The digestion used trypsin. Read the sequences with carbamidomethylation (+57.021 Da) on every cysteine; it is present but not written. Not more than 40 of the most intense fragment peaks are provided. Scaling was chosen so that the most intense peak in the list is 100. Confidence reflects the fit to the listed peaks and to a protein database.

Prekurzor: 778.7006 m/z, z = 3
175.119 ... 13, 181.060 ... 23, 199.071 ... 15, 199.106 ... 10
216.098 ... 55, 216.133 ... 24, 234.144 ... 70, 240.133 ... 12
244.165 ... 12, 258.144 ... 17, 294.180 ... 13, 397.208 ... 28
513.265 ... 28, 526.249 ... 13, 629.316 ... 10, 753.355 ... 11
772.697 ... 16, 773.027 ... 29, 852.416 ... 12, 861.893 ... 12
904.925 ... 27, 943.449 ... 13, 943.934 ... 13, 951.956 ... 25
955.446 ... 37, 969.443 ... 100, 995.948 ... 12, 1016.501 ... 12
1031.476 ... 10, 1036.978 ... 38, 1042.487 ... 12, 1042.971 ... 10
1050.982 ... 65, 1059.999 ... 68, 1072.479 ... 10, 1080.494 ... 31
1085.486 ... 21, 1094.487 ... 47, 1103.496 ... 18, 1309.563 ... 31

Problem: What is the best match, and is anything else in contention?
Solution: SQSESLNREYDRLTEEYSK
Match probability: 0.99
Could also be: none

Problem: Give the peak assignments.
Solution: 234.144 y2, 397.208 y3, 199.106 y3 2+, 526.249 y4, 513.265 y8 2+, 951.956 y15 2+, 1059.999 y17 2+, 216.098 b2, 1031.476 b9, 1309.563 b11, 904.925 b15 2+, 969.443 b16 2+, 1050.982 b17 2+, 1094.487 b18 2+, 216.133 y2-H2O, 943.449 y15-NH3 2+, 199.071 b2-NH3, 1085.486 b18-H2O 2+, 772.697 precursor-H2O 3+, 773.027 precursor-NH3 3+

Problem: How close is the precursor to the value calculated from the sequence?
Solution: The expected m/z is 778.6997, making the error +1.2 ppm.

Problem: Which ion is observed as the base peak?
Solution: m/z 969.443 is labelled b16 2+, which refers to the first 16 residues (SQSESLNREYDRLTEE), charge 2+.

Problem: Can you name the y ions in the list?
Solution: y2, y3, y4, y8, y15 and y17.

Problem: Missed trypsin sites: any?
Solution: 2, located after R8 and R12.